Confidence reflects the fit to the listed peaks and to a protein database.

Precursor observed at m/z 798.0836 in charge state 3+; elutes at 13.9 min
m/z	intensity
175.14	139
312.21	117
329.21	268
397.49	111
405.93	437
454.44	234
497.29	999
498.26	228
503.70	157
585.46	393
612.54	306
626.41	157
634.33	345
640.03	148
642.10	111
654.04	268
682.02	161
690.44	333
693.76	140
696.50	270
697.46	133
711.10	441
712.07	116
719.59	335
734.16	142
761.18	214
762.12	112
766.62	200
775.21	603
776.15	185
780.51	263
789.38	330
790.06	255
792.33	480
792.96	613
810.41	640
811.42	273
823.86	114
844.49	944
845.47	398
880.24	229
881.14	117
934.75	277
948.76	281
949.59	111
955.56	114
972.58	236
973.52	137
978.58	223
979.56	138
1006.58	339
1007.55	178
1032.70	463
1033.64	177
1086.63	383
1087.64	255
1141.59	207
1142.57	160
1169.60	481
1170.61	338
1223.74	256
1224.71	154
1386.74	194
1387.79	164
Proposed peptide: RPAGSVQNPVYHNQPLHPAPGR (0.99)
Mods: none | Chemical formula: C105H162N36O29 | Calculated monoisotopic mass: 2391.2308 Da | Backbone bonds with an ion: 15 of 21 | Source protein: Epidermal growth factor receptor (Egfr, Q01279) | Residues: 1100-1121 | Organism: Mus musculus | Stretches of unproven order: R1-A3, G4-S5, V6-Q7, P18-A19, P20-G21
Fragment assignments:
* 497.29 = y5
* 844.49 = y8
* 810.41 = b8
* 775.21 = b14²⁺
* 1169.60 = b11
* 1032.70 = b19²⁺
* 711.10 = b13²⁺
* 405.93 = b8²⁺
* 845.47 = y8 13C
* 585.46 = b11²⁺
* 1086.63 = y10
* 634.33 = y6
* 1006.58 = b10
* 1170.61 = b11 13C
* 690.44 = y19³⁺
* 612.54 = y11²⁺
* 948.76 = b17²⁺
* 811.42 = b8 13C
* 696.50 = b7
* 654.04 = b12²⁺
* 329.21 = y3
* 1223.74 = y11
* 1087.64 = y10 13C
* 972.58 = y9
* 454.44 = b9²⁺
* 880.24 = b16²⁺
* 498.26 = y5 13C
* 978.58 = a10
* 1386.74 = y12
* 1007.55 = b10 13C
* 1387.79 = y12 13C
* 503.70 = b10²⁺
* 1224.71 = y11 13C
* 693.76 = y12²⁺
* 175.14 = y1
* 973.52 = y9 13C
* 697.46 = b7 13C
* 312.21 = y3-NH3
* 823.86 = b15²⁺
* 955.56 = y9-NH3
* 642.10 = y17³⁺

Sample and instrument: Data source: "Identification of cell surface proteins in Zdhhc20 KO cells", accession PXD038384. organism=Mus musculus. Sample conditions: material: pancreatic cancer cells; genotype: wild type (parental); extract: cell surface biotinylation enrichment. Enzyme used for proteolysis: trypsin. Acquisition details: instrument Orbitrap Fusion Lumos, fragmentation HCD. Fragment m/z values are accurate only to about 0.5.